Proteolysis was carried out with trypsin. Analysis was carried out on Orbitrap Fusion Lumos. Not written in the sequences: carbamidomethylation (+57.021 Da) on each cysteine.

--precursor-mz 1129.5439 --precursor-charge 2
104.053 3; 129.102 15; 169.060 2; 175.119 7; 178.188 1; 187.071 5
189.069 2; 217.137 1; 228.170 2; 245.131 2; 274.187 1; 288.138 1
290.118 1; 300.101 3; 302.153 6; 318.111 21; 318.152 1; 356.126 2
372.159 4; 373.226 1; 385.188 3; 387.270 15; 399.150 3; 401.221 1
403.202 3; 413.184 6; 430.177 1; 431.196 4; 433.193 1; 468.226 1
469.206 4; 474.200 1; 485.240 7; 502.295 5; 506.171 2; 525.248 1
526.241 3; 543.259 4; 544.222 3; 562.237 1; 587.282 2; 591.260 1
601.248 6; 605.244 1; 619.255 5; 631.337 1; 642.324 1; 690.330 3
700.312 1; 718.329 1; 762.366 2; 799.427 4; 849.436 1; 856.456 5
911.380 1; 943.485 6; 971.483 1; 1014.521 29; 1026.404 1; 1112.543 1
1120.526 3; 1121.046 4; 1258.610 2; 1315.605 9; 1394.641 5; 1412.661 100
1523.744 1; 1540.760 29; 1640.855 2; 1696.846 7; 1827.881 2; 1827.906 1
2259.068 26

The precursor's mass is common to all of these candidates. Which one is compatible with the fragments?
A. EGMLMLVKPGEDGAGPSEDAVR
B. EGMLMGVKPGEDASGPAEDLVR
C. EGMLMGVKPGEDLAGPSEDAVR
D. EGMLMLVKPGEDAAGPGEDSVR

Answer: B, EGMLMGVKPGEDASGPAEDLVR. The number of matched b and y ions is 8 for A, 20 for B, 16 for C and 8 for D.

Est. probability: 0.99
What each peak is: immonium M at 104.053; b2-H2O at 169.060; y1 at 175.119; b2 at 187.071; int(GM) at 189.069; int(ML-CO) at 217.137; int(VK) at 228.170; int(ML) at 245.131; y2 at 274.187; int(MGV) at 288.138; a3 at 290.118; b3-H2O at 300.101; int(GML) at 302.153; b3 at 318.111; y3 at 387.270; int(PGED) at 399.150; int(LMGV) at 401.221; a4 at 403.202; b4-H2O at 413.184; b4 at 431.196; int(GMLM) at 433.193; y4 at 502.295; b5-H2O at 544.222; b5 at 562.237; a6 at 591.260; b6-H2O at 601.248; b6 at 619.255; y5 at 631.337; a7 at 690.330; b7-H2O at 700.312; b7 at 718.329; y15-NH3++ at 762.366; y7 at 799.427; y8 at 856.456; b9 at 943.485; y10 at 1014.521; parent-H2O++ at 1120.526; b13 at 1315.605; y14-H2O at 1394.641; y14 at 1412.661; y15-NH3 at 1523.744; y15 at 1540.760; y17 at 1696.846; y18 at 1827.881